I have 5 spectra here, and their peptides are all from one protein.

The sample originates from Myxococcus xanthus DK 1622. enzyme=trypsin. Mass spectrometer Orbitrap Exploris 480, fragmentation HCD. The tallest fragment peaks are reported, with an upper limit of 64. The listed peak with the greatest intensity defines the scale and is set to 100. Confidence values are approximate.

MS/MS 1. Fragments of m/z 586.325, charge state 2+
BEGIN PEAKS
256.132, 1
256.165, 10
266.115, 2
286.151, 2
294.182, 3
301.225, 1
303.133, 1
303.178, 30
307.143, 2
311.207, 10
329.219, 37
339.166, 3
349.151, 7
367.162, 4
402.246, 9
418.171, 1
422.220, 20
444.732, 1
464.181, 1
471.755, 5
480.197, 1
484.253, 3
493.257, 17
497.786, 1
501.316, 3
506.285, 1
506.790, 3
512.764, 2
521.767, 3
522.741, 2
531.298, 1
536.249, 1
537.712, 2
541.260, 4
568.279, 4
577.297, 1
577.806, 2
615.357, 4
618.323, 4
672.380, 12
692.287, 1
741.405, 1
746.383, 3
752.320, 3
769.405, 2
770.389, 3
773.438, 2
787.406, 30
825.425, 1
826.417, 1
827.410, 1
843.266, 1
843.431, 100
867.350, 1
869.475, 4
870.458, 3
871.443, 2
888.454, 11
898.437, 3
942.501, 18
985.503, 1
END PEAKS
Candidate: TKVPQSLDQR, high, 99%
Peak annotations:
303.178: y2 +QR
618.323: y5 +SLD
746.383: y6 +Q
843.431: y7 +P
422.220: y7 2+
942.501: y8 +V
471.755: y8 2+
329.219: b3 +TKV
869.475: b8
286.151: y2-NH3
825.425: y7-H2O
311.207: b3-H2O
301.225: a3
577.806: precursor-NH3 2+
541.260: int(PQSLD)

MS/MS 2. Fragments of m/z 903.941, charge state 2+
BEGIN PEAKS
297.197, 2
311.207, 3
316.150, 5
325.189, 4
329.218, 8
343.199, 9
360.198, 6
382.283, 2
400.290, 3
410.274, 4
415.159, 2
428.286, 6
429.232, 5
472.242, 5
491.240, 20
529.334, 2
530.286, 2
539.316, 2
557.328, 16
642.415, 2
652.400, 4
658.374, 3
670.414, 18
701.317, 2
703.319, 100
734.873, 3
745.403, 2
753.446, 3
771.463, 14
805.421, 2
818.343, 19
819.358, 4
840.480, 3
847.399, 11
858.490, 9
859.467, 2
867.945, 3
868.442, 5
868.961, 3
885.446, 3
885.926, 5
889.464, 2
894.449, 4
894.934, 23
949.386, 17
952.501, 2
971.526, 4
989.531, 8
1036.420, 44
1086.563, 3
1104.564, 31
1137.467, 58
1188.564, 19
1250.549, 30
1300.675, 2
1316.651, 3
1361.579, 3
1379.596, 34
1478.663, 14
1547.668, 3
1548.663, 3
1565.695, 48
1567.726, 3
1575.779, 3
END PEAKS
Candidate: LKSVELTSMDPDMQGR, high, 99%
Peak annotations:
360.198: y3 +QGR
491.240: y4 +M
703.319: y6 +PD
818.343: y7 +D
949.386: y8 +M
1036.420: y9 +S
1137.467: y10 +T
1250.549: y11 +L
1379.596: y12 +E
1478.663: y13 +V
1565.695: y14 +S
847.399: y15 2+ +K
329.218: b3 +LKS
428.286: b4 +V
557.328: b5 +E
670.414: b6 +L
771.463: b7 +T
858.490: b8 +S
989.531: b9 +M
1104.564: b10 +D
1316.651: b12 +PD
1361.579: y12-H2O
1548.663: y14-NH3
311.207: b3-H2O
410.274: b4-H2O
539.316: b5-H2O
652.400: b6-H2O
753.446: b7-H2O
840.480: b8-H2O
971.526: b9-H2O
400.290: a4
529.334: a5
642.415: a6
894.934: precursor-H2O 2+
316.150: int(SVE)
429.232: int(SVEL)

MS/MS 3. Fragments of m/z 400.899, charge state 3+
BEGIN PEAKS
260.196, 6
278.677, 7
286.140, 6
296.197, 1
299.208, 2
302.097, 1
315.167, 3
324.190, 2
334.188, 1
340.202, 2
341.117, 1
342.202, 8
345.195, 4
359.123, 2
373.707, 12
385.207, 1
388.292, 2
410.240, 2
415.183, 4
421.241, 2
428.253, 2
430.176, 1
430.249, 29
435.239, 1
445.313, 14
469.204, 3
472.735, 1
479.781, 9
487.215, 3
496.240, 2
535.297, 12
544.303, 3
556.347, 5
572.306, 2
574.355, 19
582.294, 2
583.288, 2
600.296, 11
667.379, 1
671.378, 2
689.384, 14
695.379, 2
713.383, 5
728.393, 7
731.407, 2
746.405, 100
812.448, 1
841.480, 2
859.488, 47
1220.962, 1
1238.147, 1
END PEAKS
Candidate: LEVLGDEGKLK, high, 99%
Peak annotations:
260.196: y2 +LK
388.292: y3 +K
445.313: y4 +G
574.355: y5 +E
689.384: y6 +D
345.195: y6 2+
746.405: y7 +G
373.707: y7 2+
859.488: y8 +L
430.249: y8 2+
479.781: y9 2+ +V
544.303: y10 2+ +E
342.202: b3 +LEV
556.347: y5-H2O
278.677: y5-H2O 2+
671.378: y6-H2O
728.393: y7-H2O
841.480: y8-H2O
421.241: y8-H2O 2+
535.297: y10-H2O 2+
324.190: b3-H2O
286.140: int(LGD)
299.208: int(GKL)
302.097: int(GDE)
315.167: int(EGK)
359.123: int(GDEG)
385.207: int(VLGD)
415.183: int(LGDE)
428.253: int(EGKL)

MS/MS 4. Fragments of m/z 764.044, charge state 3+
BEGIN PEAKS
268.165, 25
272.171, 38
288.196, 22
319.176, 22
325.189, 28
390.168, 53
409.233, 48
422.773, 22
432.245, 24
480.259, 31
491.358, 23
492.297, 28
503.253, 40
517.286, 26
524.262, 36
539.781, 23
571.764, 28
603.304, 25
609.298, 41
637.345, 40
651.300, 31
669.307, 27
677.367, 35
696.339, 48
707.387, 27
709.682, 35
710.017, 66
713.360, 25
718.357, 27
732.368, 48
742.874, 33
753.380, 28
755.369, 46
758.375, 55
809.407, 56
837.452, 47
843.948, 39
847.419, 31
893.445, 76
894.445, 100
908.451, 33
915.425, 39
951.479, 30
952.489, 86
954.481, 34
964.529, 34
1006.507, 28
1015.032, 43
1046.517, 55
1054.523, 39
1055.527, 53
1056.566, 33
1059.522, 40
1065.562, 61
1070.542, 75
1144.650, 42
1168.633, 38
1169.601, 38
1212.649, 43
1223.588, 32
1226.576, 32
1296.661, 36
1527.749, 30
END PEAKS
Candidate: YPELPEDAYFLDSLLDHPR, fairly high, 90%
Peak annotations:
272.171: y2 +PR
409.233: y3 +H
524.262: y4 +D
637.345: y5 +L
319.176: y5 2+
837.452: y7 +SL
952.489: y8 +D
1065.562: y9 +L
1212.649: y10 +F
894.445: y15 2+
390.168: b3 +YPE
503.253: b4 +L
915.425: b8
1006.507: y17-H2O 2+
1055.527: y18-NH3 2+
758.375: precursor-NH3 3+

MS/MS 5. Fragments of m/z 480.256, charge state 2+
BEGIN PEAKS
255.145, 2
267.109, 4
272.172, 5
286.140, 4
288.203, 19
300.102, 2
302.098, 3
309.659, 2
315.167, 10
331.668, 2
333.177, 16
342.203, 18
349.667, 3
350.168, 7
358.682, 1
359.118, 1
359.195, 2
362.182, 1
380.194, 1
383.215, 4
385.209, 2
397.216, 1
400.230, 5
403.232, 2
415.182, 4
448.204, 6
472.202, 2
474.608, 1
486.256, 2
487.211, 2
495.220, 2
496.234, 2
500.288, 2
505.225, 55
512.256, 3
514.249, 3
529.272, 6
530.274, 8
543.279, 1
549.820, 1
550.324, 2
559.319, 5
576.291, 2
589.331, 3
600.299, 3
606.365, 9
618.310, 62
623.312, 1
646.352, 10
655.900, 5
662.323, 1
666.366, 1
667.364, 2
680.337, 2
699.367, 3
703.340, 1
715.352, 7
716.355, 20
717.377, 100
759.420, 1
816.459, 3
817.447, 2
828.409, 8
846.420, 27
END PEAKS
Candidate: LEVLGDEGK, high, 99%
Peak annotations:
333.177: y3 +EGK
448.204: y4 +D
505.225: y5 +G
618.310: y6 +L
309.659: y6 2+
717.377: y7 +V
359.195: y7 2+
846.420: y8 +E
342.203: b3 +LEV
315.167: y3-H2O
487.211: y5-H2O
600.299: y6-H2O
699.367: y7-H2O
828.409: y8-H2O
286.140: int(LGD)
302.098: int(GDE)
359.118: int(GDEG)
385.209: int(VLGD)
415.182: int(LGDE)

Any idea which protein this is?
Uncharacterized protein (MXAN_0742, Q1DEB5).

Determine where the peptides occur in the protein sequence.
YPELPEDAYFLDSLLDHPR (111-129), LEVLGDEGK (140-148), LEVLGDEGKLK (140-150), TKVPQSLDQR (151-160), LKSVELTSMDPDMQGR (161-176).

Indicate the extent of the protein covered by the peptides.
30% of the protein: 56 of 186 residues.